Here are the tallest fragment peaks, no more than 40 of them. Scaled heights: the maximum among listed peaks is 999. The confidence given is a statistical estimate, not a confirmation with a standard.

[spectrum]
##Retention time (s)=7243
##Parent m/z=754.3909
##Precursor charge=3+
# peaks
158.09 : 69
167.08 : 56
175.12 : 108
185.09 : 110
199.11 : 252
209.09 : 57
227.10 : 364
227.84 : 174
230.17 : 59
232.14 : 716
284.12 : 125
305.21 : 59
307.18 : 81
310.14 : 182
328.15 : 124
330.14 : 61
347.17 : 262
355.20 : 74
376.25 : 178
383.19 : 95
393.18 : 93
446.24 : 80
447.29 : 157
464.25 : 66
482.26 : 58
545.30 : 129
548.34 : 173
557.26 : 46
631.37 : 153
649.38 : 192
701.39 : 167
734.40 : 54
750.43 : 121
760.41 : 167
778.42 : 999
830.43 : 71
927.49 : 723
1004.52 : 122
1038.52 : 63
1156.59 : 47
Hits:
1) [+304.2071]-AATTEPETTQPEGVVVN[+0.9840]GR - secure, 99%
Molecular formula: C89[13C]7H158N24[15N]2O36 | Matched intensity: 90% | Backbone bonds with an ion: 15 of 18 | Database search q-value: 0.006 | From protein: Beta-adducin (ADD2, P35612) | Protein positions: 634-652 | Precursor neutral mass: 2260.151 Da | Stretches of unproven order: P6-E7, T9-Q10, G13-V14
Annotation: 158.09 [y1-NH3], 175.12 [y1], 199.11 [int. EP-CO], 209.09 [int. EP-H2O], 227.10 [int. EP], 232.14 [y2], 284.12 [int. PEG], 305.21 [intact tag], 310.14 [int. TEP-H2O], 328.15 [int. TEP], 330.14 [y3-NH3], 347.17 [y3], 376.25 [b1], 383.19 [int. PEGV], 446.24 [y4], 447.29 [b2], 464.25 [y9^2], 482.26 [int. PEGVV], 545.30 [y5], 548.34 [b3], 557.26 [int. PETTQ], 631.37 [b4-H2O], 649.38 [b4], 701.39 [y7], 750.43 [a5], 760.41 [b5-H2O], 778.42 [b5], 830.43 [y8], 927.49 [y9], 1004.52 [b7], 1038.52 [y10-NH3], 1156.59 [y11]

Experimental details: Derived from Homo sapiens. The sample: method: TMTpro 18-plex, Orbitrap HCD MS2. Peptides were produced with trypsin as the protease. How were the ions fragmented? By HCD.